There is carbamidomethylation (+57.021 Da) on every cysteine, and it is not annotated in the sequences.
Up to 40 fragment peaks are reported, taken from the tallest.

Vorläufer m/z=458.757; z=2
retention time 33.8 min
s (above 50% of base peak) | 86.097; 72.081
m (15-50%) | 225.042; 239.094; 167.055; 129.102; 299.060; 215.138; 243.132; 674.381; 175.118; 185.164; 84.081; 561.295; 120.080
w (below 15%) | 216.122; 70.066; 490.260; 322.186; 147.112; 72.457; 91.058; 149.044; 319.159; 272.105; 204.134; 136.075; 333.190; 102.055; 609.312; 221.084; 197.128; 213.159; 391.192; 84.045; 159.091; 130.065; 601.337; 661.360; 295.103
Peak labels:
175.118: y1
391.192: y3
490.260: y4
561.295: y5
674.381: y6
243.132: b2
215.138: a2
72.081: V immonium
84.045: E-H2O immonium
86.097: L/I immonium
102.055: E immonium
Possible peptides:
#1 LELAVSER, probability 0.99
Molecular formula: C39H69N11O14; Theoretical neutral mass: 915.5025 Da; Intensity explained: 43%; Bond coverage: 5 of 7; Source protein: histidine kinase (NITMOv2_3631, A0A0K2GGD8); Location: 550-557; Protein's organism: Nitrospira moscoviensis; Observed mass: 915.499 Da

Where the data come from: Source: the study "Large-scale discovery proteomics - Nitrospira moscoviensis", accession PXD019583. Origin (species): Nitrospira moscoviensis. Experimental condition: run type: fraction series; strain: M-1; genome: NZ_CP011801.1; material: cells; medium: NOB mineral salts medium with nitrite; setting: membrane bioreactor, steady state; extract: soluble protein fraction, high pH reversed-phase fractionated; fraction: high pH fraction 8. The peptides come from proteins digested with trypsin. The data come from Q Exactive.